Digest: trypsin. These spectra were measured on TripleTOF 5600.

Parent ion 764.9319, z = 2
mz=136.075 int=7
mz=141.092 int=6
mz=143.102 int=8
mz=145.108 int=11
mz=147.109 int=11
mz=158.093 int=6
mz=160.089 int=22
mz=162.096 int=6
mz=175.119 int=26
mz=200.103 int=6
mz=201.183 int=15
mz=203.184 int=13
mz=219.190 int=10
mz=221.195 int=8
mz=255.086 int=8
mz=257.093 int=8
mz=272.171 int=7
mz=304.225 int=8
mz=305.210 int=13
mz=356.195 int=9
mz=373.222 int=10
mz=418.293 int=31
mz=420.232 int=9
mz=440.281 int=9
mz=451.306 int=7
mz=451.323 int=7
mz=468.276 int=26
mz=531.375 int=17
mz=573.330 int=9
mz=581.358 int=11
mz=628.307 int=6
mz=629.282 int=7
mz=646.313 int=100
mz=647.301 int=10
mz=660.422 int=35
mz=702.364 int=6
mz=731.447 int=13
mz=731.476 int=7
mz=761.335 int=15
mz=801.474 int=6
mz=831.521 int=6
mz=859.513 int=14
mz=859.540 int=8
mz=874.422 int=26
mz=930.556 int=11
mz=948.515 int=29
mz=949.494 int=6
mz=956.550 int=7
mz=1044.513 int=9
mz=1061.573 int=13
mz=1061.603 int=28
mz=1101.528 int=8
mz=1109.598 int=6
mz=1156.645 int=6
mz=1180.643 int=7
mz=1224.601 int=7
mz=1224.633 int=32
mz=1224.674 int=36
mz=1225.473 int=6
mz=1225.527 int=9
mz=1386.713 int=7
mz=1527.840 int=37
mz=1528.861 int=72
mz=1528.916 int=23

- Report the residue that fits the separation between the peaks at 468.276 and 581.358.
  The residue matching the gap of 113.082 is leucine or isoleucine (L/I), residue mass 113.084.

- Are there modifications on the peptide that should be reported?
  Yes. Modification entry: an iTRAQ 8-plex tag on the N-terminus.

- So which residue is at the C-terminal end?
  Residue: arginine (R).

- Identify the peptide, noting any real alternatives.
  (+304.21)-YIFVEVTPTR
Assignment confidence: almost certain, 99%

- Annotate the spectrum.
  136.075 is Y immonium | 158.093 is y1-NH3 | 175.119 is y1 | 356.195 is y3-NH3 | 373.222 is y3 | 440.281 is a1 | 468.276 is b1 | 573.330 is y5 | 581.358 is b2 | 702.364 is y6 | 948.515 is y8 | 956.550 is b5 | 1061.603 is y9 | 1156.645 is b7 | 1528.861 is prec

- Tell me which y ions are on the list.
  y1, y3, y5, y6, y8 and y9.